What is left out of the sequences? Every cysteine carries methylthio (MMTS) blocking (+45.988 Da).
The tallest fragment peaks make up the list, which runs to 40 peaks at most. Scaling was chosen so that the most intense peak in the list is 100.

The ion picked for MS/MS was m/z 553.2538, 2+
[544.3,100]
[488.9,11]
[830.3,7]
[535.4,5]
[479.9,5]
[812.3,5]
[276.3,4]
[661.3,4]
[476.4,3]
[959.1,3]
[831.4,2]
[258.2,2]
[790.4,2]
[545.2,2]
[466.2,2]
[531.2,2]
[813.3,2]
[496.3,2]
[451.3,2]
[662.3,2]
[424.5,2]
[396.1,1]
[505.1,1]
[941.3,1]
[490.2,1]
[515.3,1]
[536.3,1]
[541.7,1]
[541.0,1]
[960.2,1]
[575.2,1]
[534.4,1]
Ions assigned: y2 +EK 276.3 | y4 +AE 476.4 | y6 +GK 661.3 | y9²⁺ +GEE 488.9 | b8 830.3 | y2-H2O 258.2 | b8-H2O 812.3 | prec-H2O²⁺ 544.3 | y6 isotope 662.3 | b8 isotope 831.4
Best hit: EGEEGKAEEK
How sure: 0.98
PTMs: none | Molecular formula: C44H72N12O21 | Theoretical neutral mass: 1104.4935 Da | Precursor error: -0.4 ppm | Explained intensity: 78% | Bond coverage: 4 of 9 | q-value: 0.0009 | Protein: Troponin I (BEMITA_LOCUS4324, A0A9P0G4D5) | Protein positions: 221-230 | Organism: Bemisia tabaci | Measured neutral mass: 1104.493 Da | Residues the ladder does not order: G2-E4, G5-K6, A7-E8, E9-K10

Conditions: Sampled organism(s): Bemisia tabaci. Proteolysis: trypsin. Mass spectrometer: LTQ Orbitrap Velos. Low-resolution MS/MS; allow 0.5 m/z on fragment masses.